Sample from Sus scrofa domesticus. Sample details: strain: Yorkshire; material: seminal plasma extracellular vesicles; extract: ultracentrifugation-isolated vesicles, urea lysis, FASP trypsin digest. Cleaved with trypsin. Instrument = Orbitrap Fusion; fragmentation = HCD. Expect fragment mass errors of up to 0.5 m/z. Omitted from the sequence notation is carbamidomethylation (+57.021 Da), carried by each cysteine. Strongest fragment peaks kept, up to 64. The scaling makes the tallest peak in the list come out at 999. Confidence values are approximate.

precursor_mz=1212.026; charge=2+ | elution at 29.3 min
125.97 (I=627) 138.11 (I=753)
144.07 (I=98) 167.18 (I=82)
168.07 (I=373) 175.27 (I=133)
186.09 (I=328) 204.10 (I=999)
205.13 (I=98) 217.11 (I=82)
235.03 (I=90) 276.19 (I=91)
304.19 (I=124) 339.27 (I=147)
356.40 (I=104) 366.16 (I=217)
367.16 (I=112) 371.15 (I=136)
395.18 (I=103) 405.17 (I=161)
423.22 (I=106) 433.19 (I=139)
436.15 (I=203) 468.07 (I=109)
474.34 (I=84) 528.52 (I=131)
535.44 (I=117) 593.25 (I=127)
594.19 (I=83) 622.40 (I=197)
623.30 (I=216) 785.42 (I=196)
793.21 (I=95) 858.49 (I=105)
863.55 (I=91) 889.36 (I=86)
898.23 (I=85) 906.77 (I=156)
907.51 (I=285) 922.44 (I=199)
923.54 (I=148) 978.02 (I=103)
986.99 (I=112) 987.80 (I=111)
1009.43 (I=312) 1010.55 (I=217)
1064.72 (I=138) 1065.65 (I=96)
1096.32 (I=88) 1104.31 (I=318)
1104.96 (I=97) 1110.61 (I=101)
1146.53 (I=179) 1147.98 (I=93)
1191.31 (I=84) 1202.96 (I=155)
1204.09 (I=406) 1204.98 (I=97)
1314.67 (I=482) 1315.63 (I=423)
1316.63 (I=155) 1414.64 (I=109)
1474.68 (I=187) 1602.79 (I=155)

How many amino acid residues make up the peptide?
Residues: 20.

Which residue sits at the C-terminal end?
The residue is arginine (R).

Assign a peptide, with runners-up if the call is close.
  TDSFCPLQCPAHSHYSVCTR (confidence 99%)

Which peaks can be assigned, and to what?
175.27 y1, 436.15 y3, 535.44 y4, 622.40 y5, 785.42 y6, 922.44 y7, 1009.43 y8, 1146.53 y9, 1314.67 y11, 1474.68 y12, 1602.79 y13, 858.49 y14²⁺, 986.99 y16²⁺, 1104.31 y18²⁺, 217.11 b2, 304.19 b3, 1414.64 b12, 433.19 b4-H2O, 593.25 b5-H2O, 423.22 a4, 276.19 y2 or a3, 1202.96 parent-H2O²⁺, 923.54 y7 iso1, 1010.55 y8 iso1, 1315.63 y11 iso1